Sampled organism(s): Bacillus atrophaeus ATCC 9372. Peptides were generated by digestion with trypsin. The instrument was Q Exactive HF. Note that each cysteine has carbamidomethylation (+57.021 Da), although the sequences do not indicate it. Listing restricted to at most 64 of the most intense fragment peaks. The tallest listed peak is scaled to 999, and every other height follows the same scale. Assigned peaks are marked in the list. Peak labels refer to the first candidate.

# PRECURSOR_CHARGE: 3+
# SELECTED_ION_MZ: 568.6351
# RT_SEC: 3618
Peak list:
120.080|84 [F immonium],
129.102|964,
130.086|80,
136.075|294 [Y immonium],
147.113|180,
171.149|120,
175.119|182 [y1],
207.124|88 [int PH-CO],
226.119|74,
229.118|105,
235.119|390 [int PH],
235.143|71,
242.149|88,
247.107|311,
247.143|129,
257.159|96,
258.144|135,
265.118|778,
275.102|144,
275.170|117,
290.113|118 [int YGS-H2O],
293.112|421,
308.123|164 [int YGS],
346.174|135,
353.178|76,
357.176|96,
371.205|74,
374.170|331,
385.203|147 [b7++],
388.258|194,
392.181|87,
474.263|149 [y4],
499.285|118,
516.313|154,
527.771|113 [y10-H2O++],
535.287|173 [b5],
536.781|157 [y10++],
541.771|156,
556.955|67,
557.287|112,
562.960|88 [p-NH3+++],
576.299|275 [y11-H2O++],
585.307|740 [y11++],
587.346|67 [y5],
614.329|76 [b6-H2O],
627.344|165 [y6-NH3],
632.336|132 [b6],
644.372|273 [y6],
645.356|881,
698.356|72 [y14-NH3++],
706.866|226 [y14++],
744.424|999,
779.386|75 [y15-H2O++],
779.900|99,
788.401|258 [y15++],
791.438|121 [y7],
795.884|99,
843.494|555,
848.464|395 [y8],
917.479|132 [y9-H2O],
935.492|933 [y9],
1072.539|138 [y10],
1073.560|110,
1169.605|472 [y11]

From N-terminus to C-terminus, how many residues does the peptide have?
16 residues in total.

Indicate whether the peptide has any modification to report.
No, there is none to report.

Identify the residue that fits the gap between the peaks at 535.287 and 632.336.
The gap amounts to 97.049; the matching residue is proline (P) at residue mass 97.053.

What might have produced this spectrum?
KYGSVPHSGFGLGLER - secure
Looks chimeric with: EYVVEQLQK (2+), giving 147.113 [y1]; 275.170 [y2]; 293.112 [b2]; 388.258 [y3]; 392.181 [b3]; 516.313 [y4]; 645.356 [y5]; 744.424 [y6]; 843.494 [y7]